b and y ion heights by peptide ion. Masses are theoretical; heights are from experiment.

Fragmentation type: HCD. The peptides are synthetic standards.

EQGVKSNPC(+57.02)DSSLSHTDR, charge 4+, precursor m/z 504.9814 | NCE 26
175.119: 4.0% = y1
258.108: 3.0% = b2
264.630: 3.0% = y4++
308.146: 5.0% = y5++
364.688: 3.0% = y6++
391.194: 6.0% = y3
408.204: 4.0% = y7++
425.519: 100.0% = y11+++
451.720: 16.0% = y8++
500.729: 7.0% = b9++
509.233: 39.0% = y9++
528.253: 6.0% = y4
535.242: 19.0% = y14+++
568.265: 4.0% = y15+++
587.272: 57.0% = y16+++
589.249: 20.0% = y10++
615.284: 14.0% = y5
637.775: 37.0% = y11++
694.797: 1.0% = y12++
728.369: 3.0% = y6
738.313: 6.0% = y13++
743.368: 1.0% = b7
802.360: 3.0% = y14++
815.401: 2.0% = y7
902.433: 1.0% = y8
1017.460: 1.0% = y9

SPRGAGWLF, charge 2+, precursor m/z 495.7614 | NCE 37
166.086: 76.0% = y1
279.170: 10.0% = y2
341.193: 5.0% = b3
356.680: 7.0% = b7++
398.215: 1.0% = b4
413.222: 4.0% = b8++
469.252: 6.0% = b5
526.273: 33.0% = b6
712.353: 100.0% = b7
825.437: 18.0% = b8

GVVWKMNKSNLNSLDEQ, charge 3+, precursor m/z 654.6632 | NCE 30
147.076: 100.0% = y1
157.097: 15.0% = b2
256.166: 24.0% = b3
276.119: 7.0% = y2
391.146: 4.0% = y3
442.245: 10.0% = b4
570.340: 2.0% = b5
572.800: 1.0% = b10++
629.342: 3.0% = b11++
686.364: 7.0% = b12++
701.380: 6.0% = b6
729.880: 9.0% = b13++
760.872: 1.0% = y13++
786.422: 4.0% = b14++
815.423: 5.0% = b7
843.935: 33.0% = b15++
853.912: 2.0% = y14++
903.446: 1.0% = y15++
908.457: 10.0% = b16++
943.518: 2.0% = b8
1030.550: 2.0% = b9
1144.593: 2.0% = b10
1257.677: 3.0% = b11

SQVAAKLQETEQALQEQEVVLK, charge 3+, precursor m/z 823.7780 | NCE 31
147.113: 24.0% = y1
216.098: 100.0% = b2
260.197: 27.0% = y2
315.166: 27.0% = b3
358.221: 2.0% = y6++
359.265: 21.0% = y3
386.203: 10.0% = b4
457.241: 12.0% = b5
458.334: 13.0% = y4
478.264: 8.0% = b9++
486.772: 3.0% = y8++
528.788: 2.0% = b10++
543.314: 3.0% = y9++
587.376: 9.0% = y5
593.309: 5.0% = b11++
657.338: 11.0% = b12++
692.857: 25.0% = b13++
698.420: 14.0% = b7
715.435: 16.0% = y6
826.478: 16.0% = b8
844.477: 34.0% = y7
955.521: 25.0% = b9
972.536: 41.0% = y8
1006.500: 5.0% = b18++
1042.565: 4.0% = y18++
1056.568: 6.0% = b10
1078.084: 8.0% = y19++
1085.620: 33.0% = y9
1127.618: 9.0% = y20++
1156.657: 21.0% = y10
1185.611: 9.0% = b11
1284.716: 9.0% = y11
1313.670: 4.0% = b12
1384.707: 4.0% = b13
1413.758: 3.0% = y12
1497.791: 3.0% = b14
1514.806: 2.0% = y13
1643.849: 2.0% = y14

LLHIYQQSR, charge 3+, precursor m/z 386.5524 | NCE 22
175.119: 7.0% = y1
195.608: 3.0% = y3++
227.175: 3.0% = b2
259.638: 3.0% = y4++
262.151: 49.0% = y2
320.694: 5.0% = b5++
341.169: 5.0% = y5++
364.234: 45.0% = b3
384.724: 24.0% = b6++
390.210: 100.0% = y3
448.753: 2.0% = b7++
466.241: 26.0% = y7++
477.318: 21.0% = b4
518.268: 28.0% = y4
522.783: 53.0% = y8++
640.382: 20.0% = b5
681.331: 10.0% = y5
768.440: 8.0% = b6
794.416: 9.0% = y6